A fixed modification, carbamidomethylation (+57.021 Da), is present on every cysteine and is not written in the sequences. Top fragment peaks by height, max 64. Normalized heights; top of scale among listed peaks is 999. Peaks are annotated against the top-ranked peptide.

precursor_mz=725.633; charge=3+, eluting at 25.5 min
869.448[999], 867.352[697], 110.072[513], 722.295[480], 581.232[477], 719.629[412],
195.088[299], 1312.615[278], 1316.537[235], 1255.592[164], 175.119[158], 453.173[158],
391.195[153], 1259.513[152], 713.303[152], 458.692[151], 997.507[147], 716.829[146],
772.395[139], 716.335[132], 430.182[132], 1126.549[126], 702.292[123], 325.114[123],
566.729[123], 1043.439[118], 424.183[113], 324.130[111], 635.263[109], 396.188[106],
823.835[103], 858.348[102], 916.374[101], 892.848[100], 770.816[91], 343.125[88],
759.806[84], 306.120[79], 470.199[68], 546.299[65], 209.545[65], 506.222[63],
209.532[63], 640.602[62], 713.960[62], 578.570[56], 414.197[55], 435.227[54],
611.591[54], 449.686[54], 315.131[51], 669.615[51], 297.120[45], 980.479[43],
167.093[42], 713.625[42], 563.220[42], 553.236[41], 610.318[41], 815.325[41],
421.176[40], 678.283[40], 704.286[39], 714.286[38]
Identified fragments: y(1) +R (175.119); y(3) +SE (391.195); y(4) +D (506.222); y(5) +E (635.263); y(6) +S (722.295); y(7)(2+) +H (430.182); y(8) +G (916.374); y(8)(2+) (458.692); y(10)(2+) +SE (566.729); y(12)(2+) +RD (702.292); y(13)(2+) +D (759.806); y(14)(2+) +Q (823.835); y(15)(2+) +S (867.352); y(17)(3+) +SV (640.602); y(18)(3+) +S (669.615); b(4) (343.125); b(10) (1043.439); b(12) +SE (1259.513); b(13) +G (1316.537); b(15)(2+) +HS (770.816); b(17)(2+) +ED (892.848); y(6)-18 (704.286); y(7)-18(2+) (421.176); y(8)-18(2+) (449.686); y(14)-17(2+) (815.325); y(15)-18(2+) (858.348); b(4)-18 (325.114); b(5)-18 (424.183); a(4) (315.131); precursor-18(3+) (719.629); imm(H) (110.072)
Sequence: [Gln->pyro-Glu]-QGSSVSQDRDSEGHSEDSER (confidence 99%)
Modifications: cyclisation to pyroglutamate on the N-terminus
Calculated monoisotopic mass: 2173.8744 Da
Source protein: Filaggrin (FLG, P20930)
Protein's organism: Homo sapiens
Order taken from the database: Q1-G2, R9-D10, S11-E12, S18-E19
Likely also present: HGEEQPPETAAQR (2+), giving b(2) (195.088); b(3) (324.130); b(4) (453.173); y(5) (546.299); b(5) (581.232); b(6) (678.283); y(7) (772.395); y(8) (869.448); y(9) (997.507); y(10) (1126.549); y(11) (1255.592); y(12) (1312.615)

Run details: Sample species: Homo sapiens. Sample conditions: material: stimulated saliva; extract: LysC and trypsin digest; method: nano-LC C18 reversed phase, Q Exactive HF, top12 DDA HCD. The protease used was trypsin. Fragmented using HCD.